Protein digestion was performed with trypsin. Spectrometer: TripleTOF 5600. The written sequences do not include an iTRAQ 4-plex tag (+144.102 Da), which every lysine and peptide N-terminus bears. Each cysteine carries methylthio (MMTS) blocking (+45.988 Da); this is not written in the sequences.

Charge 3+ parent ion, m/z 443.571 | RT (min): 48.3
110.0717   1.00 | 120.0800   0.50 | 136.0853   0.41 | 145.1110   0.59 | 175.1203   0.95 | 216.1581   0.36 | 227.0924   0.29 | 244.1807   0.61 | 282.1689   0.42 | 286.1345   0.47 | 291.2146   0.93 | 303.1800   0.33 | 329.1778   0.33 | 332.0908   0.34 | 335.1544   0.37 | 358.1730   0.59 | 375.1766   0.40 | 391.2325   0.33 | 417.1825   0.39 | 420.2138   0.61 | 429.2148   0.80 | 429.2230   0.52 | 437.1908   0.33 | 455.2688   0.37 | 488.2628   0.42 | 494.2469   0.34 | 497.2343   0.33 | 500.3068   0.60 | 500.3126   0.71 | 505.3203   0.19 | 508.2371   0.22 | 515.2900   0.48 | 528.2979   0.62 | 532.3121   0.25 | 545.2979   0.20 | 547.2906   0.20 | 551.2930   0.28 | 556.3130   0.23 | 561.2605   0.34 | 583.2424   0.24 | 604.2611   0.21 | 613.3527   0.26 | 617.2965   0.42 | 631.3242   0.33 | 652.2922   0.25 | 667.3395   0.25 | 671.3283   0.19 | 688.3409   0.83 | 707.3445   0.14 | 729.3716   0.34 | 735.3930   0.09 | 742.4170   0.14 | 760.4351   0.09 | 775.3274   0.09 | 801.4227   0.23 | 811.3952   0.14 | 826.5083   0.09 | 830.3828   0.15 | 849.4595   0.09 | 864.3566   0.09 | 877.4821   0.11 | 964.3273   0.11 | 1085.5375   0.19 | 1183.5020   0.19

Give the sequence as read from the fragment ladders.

Precursor: m/z 443.571; charge: 3+; neutral mass: 1327.691 Da.

y series, read from the C-terminus, beginning at water plus a proton (19.018):
y1 175.1203: +156.1025 = R
y2 303.1800: +128.0597 = Q
y4 488.2628: +185.0828 = a gap that fits A + N, or G + Q (order open)
y5 617.2965: +129.0337 = E
y6 688.3409: +71.0444 = A
y7 801.4227: +113.0818 = L/I
y9 1085.5375: +284.1148 = a gap that fits F + H (order open)
Whole peptide (MH+) minus the last y ion: 243.16 = V with the terminal +144.10

For the b series, read from the N-terminus and start from a proton (1.007):
b1 244.1807: +243.1734 = V with the terminal +144.10
b3 528.2979: +284.1172 = a gap that fits F + H (order open)

Sequence with mass gaps: V(284.1172 Da)LAE(185.0828 Da)QR. Leu and Ile weigh the same, so both are written L.

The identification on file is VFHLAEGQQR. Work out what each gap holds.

284.1172: FH, 284.127 by calculation
185.0828: GQ, 185.080 by calculation
Peptide mass: 1327.712 Da (calculated).

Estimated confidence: 99%
Labelled peaks: {"110.0717": "imm H", "120.0800": "imm F", "145.1110": "intact tag", "175.1203": "y1", "244.1807": "b1", "303.1800": "y2", "488.2628": "y4", "500.3126": "a3", "528.2979": "b3", "617.2965": "y5", "688.3409": "y6", "801.4227": "y7", "1085.5375": "y9"}